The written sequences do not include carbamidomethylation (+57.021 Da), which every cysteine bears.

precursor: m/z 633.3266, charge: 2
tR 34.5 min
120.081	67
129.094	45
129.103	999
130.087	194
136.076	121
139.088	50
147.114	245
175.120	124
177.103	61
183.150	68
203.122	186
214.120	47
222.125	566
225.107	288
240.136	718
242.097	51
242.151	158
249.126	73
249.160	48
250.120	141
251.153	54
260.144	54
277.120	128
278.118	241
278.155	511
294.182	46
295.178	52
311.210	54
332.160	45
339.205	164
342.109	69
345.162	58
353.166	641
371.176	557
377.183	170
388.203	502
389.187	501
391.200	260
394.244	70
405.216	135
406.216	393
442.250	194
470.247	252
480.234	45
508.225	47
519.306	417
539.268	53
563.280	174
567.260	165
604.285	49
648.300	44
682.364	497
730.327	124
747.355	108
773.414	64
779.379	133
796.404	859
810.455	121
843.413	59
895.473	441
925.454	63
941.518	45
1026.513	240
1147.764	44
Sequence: [Gln->pyro-Glu]-QKMVNYIQMK
Confidence: 99%
Modified residues: cyclisation to pyroglutamate on the N-terminus | Chemical formula: C56H92N14O15S2 | Error: +6.2 ppm | Protein match: Twinfilin-2 (TWF2, Q6IBS0) | Precursor neutral mass: 1264.639 Da
Interpreted peaks:
- 129.103: y1-H2O
- 130.087: y1-NH3
- 136.076: imm(Y)
- 147.114: y1
- 214.120: internal-VN
- 222.125: b2-H2O
- 240.136: b2
- 242.151: internal-IQ
- 260.144: y2-H2O
- 278.155: y2
- 345.162: internal-MVN
- 353.166: b3-H2O
- 371.176: b3
- 377.183: internal-VNY
- 388.203: y3-H2O
- 389.187: y3-NH3
- 391.200: internal-NYI
- 405.216: internal-YIQ
- 406.216: y3
- 442.250: a4
- 470.247: b4
- 508.225: internal-MVNY
- 519.306: y4
- 567.260: b5-NH3
- 682.364: y5
- 730.327: b6-NH3
- 747.355: b6
- 779.379: y6-NH3
- 796.404: y6
- 843.413: b7-NH3
- 895.473: y7
- 1026.513: y8

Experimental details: Species: Homo sapiens. Protease: trypsin. The fragments were produced by HCD.